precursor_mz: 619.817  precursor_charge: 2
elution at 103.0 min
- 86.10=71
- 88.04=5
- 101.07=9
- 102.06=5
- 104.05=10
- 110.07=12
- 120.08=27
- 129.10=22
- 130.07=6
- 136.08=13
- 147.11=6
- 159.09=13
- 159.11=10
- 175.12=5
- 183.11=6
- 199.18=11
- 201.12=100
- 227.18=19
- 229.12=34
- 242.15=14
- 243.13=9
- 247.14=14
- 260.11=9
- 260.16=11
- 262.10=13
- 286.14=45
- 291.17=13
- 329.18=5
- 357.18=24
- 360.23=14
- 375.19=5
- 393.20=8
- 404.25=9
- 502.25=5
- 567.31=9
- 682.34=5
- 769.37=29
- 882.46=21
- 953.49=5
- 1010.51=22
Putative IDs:
1. DLGAISDYLGSK - 99%
PTMs: none
Calculated mass: 1237.6190 Da
Share of listed intensity explained: 67%
Stretches of unproven order: D1-L2, G10-S11
Peak identities:
- 86.10=71 [imm L/I]
- 88.04=5 [a1]
- 101.07=9 [?]
- 102.06=5 [?]
- 104.05=10 [?]
- 110.07=12 [?]
- 120.08=27 [?]
- 129.10=22 [y1-H2O]
- 130.07=6 [?]
- 136.08=13 [imm Y]
- 147.11=6 [y1]
- 159.09=13 [?]
- 159.11=10 [?]
- 175.12=5 [?]
- 183.11=6 [?]
- 199.18=11 [?]
- 201.12=100 [a2]
- 227.18=19 [?]
- 229.12=34 [b2]
- 242.15=14 [internal LGA]
- 243.13=9 [?]
- 247.14=14 [?]
- 260.11=9 [?]
- 260.16=11 [?]
- 262.10=13 [?]
- 286.14=45 [b3]
- 291.17=13 [y3]
- 329.18=5 [a4]
- 357.18=24 [b4]
- 360.23=14 [?]
- 375.19=5 [?]
- 393.20=8 [?]
- 404.25=9 [y4]
- 502.25=5 [?]
- 567.31=9 [y5]
- 682.34=5 [y6]
- 769.37=29 [y7]
- 882.46=21 [y8]
- 953.49=5 [y9]
- 1010.51=22 [y10]

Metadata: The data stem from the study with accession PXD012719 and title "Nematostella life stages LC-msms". This one is from Nematostella vectensis. The enzyme used for digestion was trypsin. For these measurements the instrument was Q Exactive and fragmentation was done by HCD.